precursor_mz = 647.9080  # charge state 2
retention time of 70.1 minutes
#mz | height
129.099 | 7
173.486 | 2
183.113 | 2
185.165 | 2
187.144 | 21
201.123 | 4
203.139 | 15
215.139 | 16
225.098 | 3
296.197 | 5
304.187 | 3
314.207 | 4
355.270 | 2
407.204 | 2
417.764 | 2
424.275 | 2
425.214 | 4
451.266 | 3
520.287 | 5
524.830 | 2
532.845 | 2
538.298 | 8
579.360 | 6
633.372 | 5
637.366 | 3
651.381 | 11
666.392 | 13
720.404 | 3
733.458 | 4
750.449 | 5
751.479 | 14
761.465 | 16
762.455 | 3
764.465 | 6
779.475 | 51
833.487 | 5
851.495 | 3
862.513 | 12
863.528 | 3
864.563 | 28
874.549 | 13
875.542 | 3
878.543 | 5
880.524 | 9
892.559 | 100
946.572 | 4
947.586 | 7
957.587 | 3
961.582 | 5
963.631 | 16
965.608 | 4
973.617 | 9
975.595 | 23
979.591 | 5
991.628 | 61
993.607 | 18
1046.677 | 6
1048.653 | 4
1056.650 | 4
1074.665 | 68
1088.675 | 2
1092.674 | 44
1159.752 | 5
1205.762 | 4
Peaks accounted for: [(203.139, "y2"), (304.187, "y3"), (355.270, "b3"), (579.360, "b5"), (666.392, "b6"), (779.475, "b7"), (892.559, "b8"), (991.628, "b9"), (1092.674, "b10"), (1205.762, "b11"), (761.465, "b7-H2O"), (762.455, "b7-NH3"), (874.549, "b8-H2O"), (875.542, "b8-NH3"), (973.617, "b9-H2O"), (1074.665, "b10-H2O"), (751.479, "a7"), (864.563, "a8"), (963.631, "a9"), (183.113, "internal LS-H2O"), (187.144, "internal TL-CO"), (201.123, "internal LS"), (215.139, "internal TL"), (225.098, "internal SH"), (296.197, "internal LLS-H2O"), (314.207, "internal LLS"), (425.214, "internal LSHS"), (451.266, "internal LLSH")]
Candidates, best first:
  KLLSHSLLVTLA [0.99]
Modifications: none | Molecular formula: C60H107N15O16 | Calculated monoisotopic mass: 1293.8020 Da | Cleavages seen: 8 of 11 | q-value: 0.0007 | From protein: Hemoglobin subunit alpha (HBA, P01966) | Residues: 100-111 | Organism: Bos taurus | Precursor neutral mass: 1293.801 Da

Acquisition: Biological source: Homo sapiens. Sample conditions: run type: fraction series; strain: SK-N-MC expressing HLA-A*02:01; material: cells; health: Ewing sarcoma; treatment: untreated; extract: HLA class I peptides (bb7.2 immunoprecipitation); fraction: 9. Sample preparation did not include digestion with a protease. The mass spectrometer was Orbitrap Fusion.